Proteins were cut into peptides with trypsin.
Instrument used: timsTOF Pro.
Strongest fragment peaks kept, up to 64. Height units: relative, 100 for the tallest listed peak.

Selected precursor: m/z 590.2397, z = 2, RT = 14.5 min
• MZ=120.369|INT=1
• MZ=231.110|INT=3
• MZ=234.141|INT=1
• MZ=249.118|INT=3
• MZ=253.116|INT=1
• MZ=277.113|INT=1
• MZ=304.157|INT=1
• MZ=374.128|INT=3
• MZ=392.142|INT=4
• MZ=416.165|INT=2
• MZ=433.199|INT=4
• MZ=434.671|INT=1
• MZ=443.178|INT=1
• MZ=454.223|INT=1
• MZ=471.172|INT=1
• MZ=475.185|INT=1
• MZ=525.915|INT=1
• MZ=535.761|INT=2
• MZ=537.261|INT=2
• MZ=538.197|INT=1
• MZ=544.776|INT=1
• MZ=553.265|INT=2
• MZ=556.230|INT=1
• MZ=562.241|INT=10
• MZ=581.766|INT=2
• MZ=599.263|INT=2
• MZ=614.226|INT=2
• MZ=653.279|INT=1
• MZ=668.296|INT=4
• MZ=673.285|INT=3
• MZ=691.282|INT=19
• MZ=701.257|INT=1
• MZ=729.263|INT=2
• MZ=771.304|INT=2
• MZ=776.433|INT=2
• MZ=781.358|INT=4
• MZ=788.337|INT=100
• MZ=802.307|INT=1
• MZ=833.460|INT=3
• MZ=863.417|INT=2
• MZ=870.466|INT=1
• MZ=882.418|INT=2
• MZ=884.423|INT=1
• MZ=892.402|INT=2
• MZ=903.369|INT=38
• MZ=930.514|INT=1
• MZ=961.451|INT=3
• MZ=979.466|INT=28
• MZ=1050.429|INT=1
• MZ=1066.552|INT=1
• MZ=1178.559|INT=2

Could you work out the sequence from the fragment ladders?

Precursor record: m/z 590.2397 | charge 2+ | neutral mass 1178.465 Da.

Series: y; read from: C-terminus; start: water plus a proton (19.018):
y2 304.157: +285.139 = perhaps E + R, or V + W (order unknown)
y3 433.199: +129.042 = E
y4 562.241: +129.042 = E
y5 691.282: +129.041 = E
y6 788.337: +97.055 = P
y7 903.369: +115.032 = D
y8 1050.429: +147.060 = F
End of the y ladder to MH+: 129.04 = E

b series read N-terminus first; origin at a proton (1.007):
b2 277.113: +276.106 = perhaps E + F (order unknown)
b3 392.142: +115.029 = D

Sequence with mass gaps: EFDPEEE[285.139 Da].

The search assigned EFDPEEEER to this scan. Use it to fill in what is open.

285.139 Da is ER, whose residues add up to 285.144.
Whole peptide: calculated 1178.473 Da, measured 1178.465.

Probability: 0.99
Annotation: {"a2": 249.12, "b2": 277.11, "y2": 304.16, "b3-H2O": 374.13, "b3": 392.14, "y3": 433.20, "y7-H2O²⁺": 443.18, "y4": 562.24, "internal-PEEEE": 614.23, "y5": 691.28, "b6-H2O": 729.26, "y6-NH3": 771.30, "y6": 788.34, "y7": 903.37, "y8": 1050.43}